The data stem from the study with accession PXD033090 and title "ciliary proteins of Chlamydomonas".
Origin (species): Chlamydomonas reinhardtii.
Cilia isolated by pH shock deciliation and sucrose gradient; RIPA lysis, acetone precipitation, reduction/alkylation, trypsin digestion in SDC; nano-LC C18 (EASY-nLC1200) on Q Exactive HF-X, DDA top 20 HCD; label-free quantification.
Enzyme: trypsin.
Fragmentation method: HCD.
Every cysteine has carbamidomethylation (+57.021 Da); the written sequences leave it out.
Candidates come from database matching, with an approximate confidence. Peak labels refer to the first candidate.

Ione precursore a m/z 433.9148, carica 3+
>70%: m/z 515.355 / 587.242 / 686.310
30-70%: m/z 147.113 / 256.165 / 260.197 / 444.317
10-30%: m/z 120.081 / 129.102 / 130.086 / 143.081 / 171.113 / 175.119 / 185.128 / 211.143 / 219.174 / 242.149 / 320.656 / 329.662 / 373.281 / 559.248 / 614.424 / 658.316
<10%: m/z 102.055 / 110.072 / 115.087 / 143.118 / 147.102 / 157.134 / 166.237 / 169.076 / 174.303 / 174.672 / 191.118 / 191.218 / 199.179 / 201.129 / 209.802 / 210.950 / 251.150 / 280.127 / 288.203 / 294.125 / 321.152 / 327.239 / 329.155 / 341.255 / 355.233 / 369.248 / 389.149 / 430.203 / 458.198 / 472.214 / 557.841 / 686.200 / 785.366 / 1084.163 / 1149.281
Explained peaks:
y1 +K 147.113
y2 +L 260.197
y3 +L 373.281
y4 +A 444.317
y5 +A 515.355
y6 +V 614.424
b3 +DGR 329.155
b4 +E 458.198
b5 +E 587.242
b5(2+) 294.125
b6 +V 686.310
y1-18 129.102
y1-17 130.086
a4 430.203
a5 559.248
a6 658.316
int(AA-28) 115.087
int(AA) 143.081
int(VA-28) 143.118
int(AL-28) 157.134
int(VA) 171.113
int(AL) 185.128
int(VAA) 242.149
int(AAL) 256.165
int(VAAL) 355.233
int(AALL) 369.248
int(GREE) 472.214
E immonium 102.055
Assignment: DGREEVVAALLK
Confidence: 99%
Molecular formula: C56H98N16O19; Monoisotopic mass: 1298.7194 Da; Matched intensity: 76%; Backbone bonds with an ion: 9 of 11; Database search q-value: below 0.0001; Species: Chlamydomonas reinhardtii; Order not shown by the fragments: D1-R3